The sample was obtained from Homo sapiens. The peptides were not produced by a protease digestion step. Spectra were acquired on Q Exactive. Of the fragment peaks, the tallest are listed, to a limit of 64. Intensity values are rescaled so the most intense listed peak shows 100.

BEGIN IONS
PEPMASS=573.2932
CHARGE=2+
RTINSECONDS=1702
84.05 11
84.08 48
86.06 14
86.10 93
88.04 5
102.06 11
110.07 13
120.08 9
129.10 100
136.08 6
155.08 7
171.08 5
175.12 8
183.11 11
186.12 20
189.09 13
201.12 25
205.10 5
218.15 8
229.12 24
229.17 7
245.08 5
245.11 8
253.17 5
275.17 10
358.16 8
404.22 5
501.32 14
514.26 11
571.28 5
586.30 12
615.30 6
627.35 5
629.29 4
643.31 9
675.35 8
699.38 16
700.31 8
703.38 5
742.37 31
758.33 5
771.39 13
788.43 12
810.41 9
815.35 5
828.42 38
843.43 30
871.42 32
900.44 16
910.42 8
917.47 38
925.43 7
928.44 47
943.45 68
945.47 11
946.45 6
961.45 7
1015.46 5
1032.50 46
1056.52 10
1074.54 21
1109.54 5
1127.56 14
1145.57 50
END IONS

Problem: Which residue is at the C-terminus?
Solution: A, that is, alanine.

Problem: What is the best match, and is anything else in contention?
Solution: LDELRDEGKA
Probability: 0.99

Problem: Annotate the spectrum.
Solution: y2 = 218.15, y3 = 275.17, y4 = 404.22, y6 = 675.35, y7 = 788.43, y8 = 917.47, y9 = 1032.50, b2 = 229.12, b3 = 358.16, b5 = 627.35, b6 = 742.37, b7 = 871.42, b8 = 928.44, y8-NH3 = 900.44, y9-NH3 = 1015.46, b8-H2O = 910.42, a2 = 201.12, a7 = 843.43, precursor = 1145.57, int. DELR = 514.26, imm(E-H2O) = 84.05, imm(K-NH3) = 84.08, imm(L/I) = 86.10, imm(D) = 88.04, imm(E) = 102.06

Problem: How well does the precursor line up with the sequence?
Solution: Referenced to the computed m/z of 573.2935, the error is -0.5 ppm.